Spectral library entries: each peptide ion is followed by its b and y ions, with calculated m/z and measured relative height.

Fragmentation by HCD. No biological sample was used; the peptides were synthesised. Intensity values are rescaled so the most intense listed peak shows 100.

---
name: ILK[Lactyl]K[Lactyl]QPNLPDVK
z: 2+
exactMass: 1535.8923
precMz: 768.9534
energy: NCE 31
productMz: [782.441,458.261,427.292,246.181,1110.615,227.175,147.113,1310.731,655.869,910.499,571.345,627.408,1079.646,685.388,966.562,361.208,712.411,755.466,1291.726,555.811,343.198,455.753,852.519]
rel_int: [100,89,56,42,33,30,28,21,21,17,13,11,8,8,4,4,3,3,3,2,2,1,1]
label: ["y7","y4","b3","y2","y9","b2","y1","y10","y10²⁺","y8","y5","b4","b8","y6","b7","y3","y11²⁺","b5","b10","y9²⁺","y6²⁺","y8²⁺","b6"]

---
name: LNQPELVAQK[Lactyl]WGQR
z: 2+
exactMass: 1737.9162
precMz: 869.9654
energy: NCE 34
productMz: [1383.738,945.490,1044.558,228.134,874.453,1157.643,546.278,360.199,746.394,356.193,1286.685,175.119,1511.797,692.373,695.372,303.178,582.288]
rel_int: [100,75,42,29,23,21,20,18,17,17,15,14,2,2,2,2,1]
label: ["y11","y7","y8","b2","y6","y9","y4","y3","y5","b3","y10","y1","y12","y11²⁺","b6","y2","b5"]

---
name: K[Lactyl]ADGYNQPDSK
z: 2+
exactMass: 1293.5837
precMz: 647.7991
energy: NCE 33
productMz: [446.225,1023.438,234.145,1094.475,908.411,387.187,272.160,688.326,851.389,147.113,349.172,574.283,849.374,721.315,444.209,607.272]
rel_int: [100,68,37,32,28,23,22,17,10,8,7,6,5,5,5,4]
label: ["y4","y9","y2","y10","y8","b3","b2","y6","y7","y1","y3","y5","b7","b6","b4","b5"]

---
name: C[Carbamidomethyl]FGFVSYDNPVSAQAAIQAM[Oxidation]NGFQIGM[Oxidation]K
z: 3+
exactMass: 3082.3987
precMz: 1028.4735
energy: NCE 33
productMz: [351.170,294.148,1511.734,147.113,756.371,1256.576,365.128,796.402,910.445,1128.518,1057.480]
rel_int: [100,89,72,70,65,50,37,33,28,28,25]
label: ["y3","y2","y14","y1","y14²⁺","y11","b3","y7","y8","y10","y9"]

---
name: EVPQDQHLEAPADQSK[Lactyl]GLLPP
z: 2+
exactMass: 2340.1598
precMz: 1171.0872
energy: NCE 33
productMz: [213.123,1147.538,116.071,1076.501,947.458,834.374,1430.655,326.207]
rel_int: [100,13,8,7,6,4,3,3]
label: ["y2","b10","y1","b9","b8","b7","b13","y3"]

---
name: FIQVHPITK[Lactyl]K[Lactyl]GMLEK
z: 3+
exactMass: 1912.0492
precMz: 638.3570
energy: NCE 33
productMz: [1288.718,147.113,261.160,713.392,1078.581,577.301,777.417,819.458,276.155,977.534,644.863,826.956,389.212,389.218,883.498,389.239,520.280,1191.665]
rel_int: [100,29,29,26,23,21,17,17,12,11,11,10,10,10,9,8,7,7]
label: ["y10","y1","b2","y11²⁺","y8","y5","y6","b13²⁺","y2","y7","y10²⁺","y13²⁺","y6²⁺","b3","y14²⁺","y3","y4","y9"]

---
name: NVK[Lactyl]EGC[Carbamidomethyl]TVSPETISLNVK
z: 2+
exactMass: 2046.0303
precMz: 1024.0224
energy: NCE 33
productMz: [414.235,1087.599,560.340,1000.567,360.224,147.113,214.119,1186.668,473.308,673.424,901.435,246.181]
rel_int: [100,61,49,46,30,29,22,21,18,15,11,9]
label: ["b3","y10","y5","y9","y3","y1","b2","y11","y4","y6","b16²⁺","y2"]

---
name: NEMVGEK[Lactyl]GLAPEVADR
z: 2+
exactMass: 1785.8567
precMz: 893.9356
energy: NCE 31
productMz: [244.093,686.347,375.133,1313.670,927.489,757.384,175.119,1127.605,1412.738,361.183,460.251,870.468,474.202,1256.648,749.366,531.223,290.146,1543.778,660.266,860.382,917.403,589.294,706.873,664.314,628.828,1497.725,1101.525,1426.688]
rel_int: [100,95,90,87,73,57,40,38,21,20,16,15,12,11,7,6,5,5,4,3,2,2,1,1,1,1,1,1]
label: ["b2","y6","b3","y12","y9","y7","y1","y10","y13","y3","y4","y8","b4","y11","b14²⁺","b5","y2","y14","b6","b7","b8","y5","y13²⁺","b12²⁺","y11²⁺","b14","b10","b13"]

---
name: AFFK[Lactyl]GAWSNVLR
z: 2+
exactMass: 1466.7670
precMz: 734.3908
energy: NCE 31
productMz: [902.484,1102.600,219.113,774.426,588.346,1249.669,845.463,175.119,288.203,366.181,551.804,501.314,625.338,387.271,623.319,566.297,694.356,880.435,1180.579,967.467,1081.510,698.872]
rel_int: [100,27,25,25,19,15,14,10,8,6,5,5,4,3,2,1,1,1,1,1,1,1]
label: ["y8","y9","b2","y6","y5","y10","y7","y1","y2","b3","y9²⁺","y4","y10²⁺","y3","b5","b4","b6","b7","b10","b8","b9","y11²⁺"]

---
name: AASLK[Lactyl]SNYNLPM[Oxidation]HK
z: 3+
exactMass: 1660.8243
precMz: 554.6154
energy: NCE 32
productMz: [528.260,143.081,660.324,284.172,1119.525,230.114,641.344,147.113,755.387,1032.493,760.382,543.314,560.266,264.634,716.866,918.450,431.207,272.160,907.452,511.251,321.176,459.729,516.750,343.198,454.230,378.197,1021.495,1319.641,630.346,744.389,1134.579]
rel_int: [100,89,44,37,29,25,22,21,19,15,14,10,10,9,8,8,7,6,5,4,4,4,3,3,3,3,2,2,2,1,1]
label: ["y4","b2","y10²⁺","y2","y9","b3","y5","y1","y6","y8","y12²⁺","b5","y9²⁺","y4²⁺","y11²⁺","y7","y3","b5²⁺","b8","b9²⁺","y5²⁺","y7²⁺","y8²⁺","b4","b8²⁺","y6²⁺","b9","y10","b6","b7","b10"]